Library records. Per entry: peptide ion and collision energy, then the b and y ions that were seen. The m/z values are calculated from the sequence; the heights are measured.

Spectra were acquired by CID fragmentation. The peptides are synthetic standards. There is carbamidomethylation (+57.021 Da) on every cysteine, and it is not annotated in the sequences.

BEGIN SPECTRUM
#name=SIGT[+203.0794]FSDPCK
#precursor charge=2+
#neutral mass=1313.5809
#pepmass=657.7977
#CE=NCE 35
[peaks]
201.123  9 (b2);
258.145  5 (b3);
307.143  2 (y2);
404.196  52 (y3);
519.223  19 (y4);
529.229  2 (y7^2);
557.740  36 (y8^2);
562.272  5 (b4);
606.255  19 (y5);
614.282  1 (y9^2);
709.340  6 (b5);
753.324  31 (y6);
911.399  100 (b7);
1057.451  1 (y7);
1114.472  52 (y8);
1168.483  2 (b9)
END SPECTRUM

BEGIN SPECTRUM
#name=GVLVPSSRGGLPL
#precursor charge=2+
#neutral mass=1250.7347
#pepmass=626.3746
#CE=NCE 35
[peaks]
229.155  19 (y2);
270.181  19 (b3);
342.239  2 (y3);
369.250  27 (b4);
442.253  16 (y9^2);
456.282  1 (y5);
491.788  9 (y10^2);
512.301  3 (b11^2);
548.330  4 (y11^2);
560.827  6 (b12^2);
597.864  1 (y12^2);
786.447  1 (y8);
796.468  3 (b8);
883.500  100 (y9);
910.510  2 (b10);
982.568  4 (y10);
1023.595  44 (b11)
END SPECTRUM

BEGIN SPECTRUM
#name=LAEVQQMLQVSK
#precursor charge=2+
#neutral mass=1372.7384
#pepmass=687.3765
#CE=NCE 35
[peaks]
234.145  23 (y2);
314.171  24 (b3);
333.213  38 (y3);
413.239  30 (b4);
461.272  76 (y4);
481.260  3 (y8^2);
530.795  7 (y9^2);
541.298  22 (b5);
574.356  41 (y5);
595.316  23 (y10^2);
630.834  24 (y11^2);
669.357  37 (b6);
705.396  42 (y6);
800.397  28 (b7);
833.455  67 (y7);
913.481  52 (b8);
961.514  100 (y8);
1041.540  41 (b9);
1060.582  37 (y9);
1140.608  60 (b10);
1189.625  19 (y10);
1227.640  23 (b11);
1260.662  1 (y11)
END SPECTRUM